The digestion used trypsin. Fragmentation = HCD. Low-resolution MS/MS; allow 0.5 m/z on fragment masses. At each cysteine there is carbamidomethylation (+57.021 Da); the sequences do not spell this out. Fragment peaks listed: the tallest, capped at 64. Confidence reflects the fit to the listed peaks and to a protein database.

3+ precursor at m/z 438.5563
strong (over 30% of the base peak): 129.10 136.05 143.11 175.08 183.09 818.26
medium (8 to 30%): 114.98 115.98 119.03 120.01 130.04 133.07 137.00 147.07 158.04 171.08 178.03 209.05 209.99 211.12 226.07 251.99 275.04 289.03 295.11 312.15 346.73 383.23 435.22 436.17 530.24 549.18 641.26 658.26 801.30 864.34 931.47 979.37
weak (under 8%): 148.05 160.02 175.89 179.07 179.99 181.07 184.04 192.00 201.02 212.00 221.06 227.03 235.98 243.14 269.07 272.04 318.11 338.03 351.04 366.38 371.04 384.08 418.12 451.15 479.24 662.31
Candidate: [+43.0058]-NKPICQFAHR, 50%
Observed mass: 1312.647 Da
Peak assignments: 120.01 = immonium F, 158.04 = b1, 175.08 = y1, 269.07 = b2-NH3, 295.11 = y2-NH3, 312.15 = y2, 383.23 = y3, 384.08 = y3 iso1, 479.24 = b4-NH3, 530.24 = y4, 641.26 = y5-NH3, 658.26 = y5, 801.30 = y6-NH3, 818.26 = y6, 931.47 = y7 or b7